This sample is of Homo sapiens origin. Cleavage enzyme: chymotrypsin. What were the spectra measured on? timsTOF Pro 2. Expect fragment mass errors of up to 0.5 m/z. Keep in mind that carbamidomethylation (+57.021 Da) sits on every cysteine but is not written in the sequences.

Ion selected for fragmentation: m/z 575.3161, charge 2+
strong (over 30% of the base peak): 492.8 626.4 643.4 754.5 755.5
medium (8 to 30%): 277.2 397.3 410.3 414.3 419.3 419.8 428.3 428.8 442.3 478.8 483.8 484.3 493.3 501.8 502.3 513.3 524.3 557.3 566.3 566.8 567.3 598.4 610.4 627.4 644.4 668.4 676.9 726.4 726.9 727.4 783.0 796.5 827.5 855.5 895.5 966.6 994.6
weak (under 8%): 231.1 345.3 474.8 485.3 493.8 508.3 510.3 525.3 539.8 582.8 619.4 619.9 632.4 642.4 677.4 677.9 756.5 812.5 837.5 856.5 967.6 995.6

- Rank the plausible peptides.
  AVRDALKTEF - firm

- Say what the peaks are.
  b7 (754.5), b9 2+ (492.8), b6 (626.4), b7 iso1 (755.5), b6 iso1 (627.4), prec-H2O 2+ (566.3), y2-H2O (277.2), y4 (524.3), b5 (513.3), b4 (442.3), b8 (855.5), b9-H2O (966.6), a4 (414.3), b8 iso1 (856.5), y5-H2O (619.4), b8-H2O (837.5), y9 2+ (539.8)

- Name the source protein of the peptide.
  ATP synthase F(1) complex subunit epsilon, mitochondrial (ATP5F1E, P56381), residues 22 to 31.